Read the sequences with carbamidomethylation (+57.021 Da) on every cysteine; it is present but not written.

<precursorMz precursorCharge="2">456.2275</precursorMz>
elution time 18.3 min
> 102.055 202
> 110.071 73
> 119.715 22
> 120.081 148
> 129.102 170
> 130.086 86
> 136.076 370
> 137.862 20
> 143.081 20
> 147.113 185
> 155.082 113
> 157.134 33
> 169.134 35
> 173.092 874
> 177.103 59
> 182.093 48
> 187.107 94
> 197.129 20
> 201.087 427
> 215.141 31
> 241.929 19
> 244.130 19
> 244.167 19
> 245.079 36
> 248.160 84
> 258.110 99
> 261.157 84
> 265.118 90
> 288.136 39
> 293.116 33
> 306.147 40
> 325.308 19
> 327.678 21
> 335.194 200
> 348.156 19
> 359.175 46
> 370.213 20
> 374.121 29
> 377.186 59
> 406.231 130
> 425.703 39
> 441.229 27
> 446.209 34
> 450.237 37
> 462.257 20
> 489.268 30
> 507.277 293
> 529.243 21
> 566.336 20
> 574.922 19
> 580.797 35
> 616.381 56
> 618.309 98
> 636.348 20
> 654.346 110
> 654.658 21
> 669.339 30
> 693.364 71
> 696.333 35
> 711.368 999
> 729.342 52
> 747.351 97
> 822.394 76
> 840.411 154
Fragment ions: 102.055 (E immonium), 120.081 (F immonium), 129.102 (y1-H2O), 130.086 (y1-NH3), 147.113 (y1), 173.092 (a2), 201.087 (b2), 248.160 (y2), 258.110 (b3), 288.136 (internal-GFT-H2O), 306.147 (internal-GFT), 327.678 (y6 2+), 335.194 (y3), 406.231 (y4), 489.268 (y5-H2O), 507.277 (y5), 654.346 (y6), 693.364 (y7-H2O), 711.368 (y7), 822.394 (y8-H2O), 840.411 (y8)
Possible peptides:
- AEGFTASTK (99%)
Elemental formula: C39H62N10O15 | Theoretical neutral mass: 910.4396 Da | Explained intensity: 68% | Bond coverage: 8 of 8 | From protein: Inactive carboxypeptidase-like protein X2 (CPXM2, Q8N436) | Protein's organism: Homo sapiens

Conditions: Biological source: Homo sapiens. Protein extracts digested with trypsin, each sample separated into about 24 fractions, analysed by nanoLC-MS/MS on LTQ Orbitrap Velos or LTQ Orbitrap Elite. Peptides were produced with trypsin as the protease. Fragmentation: HCD.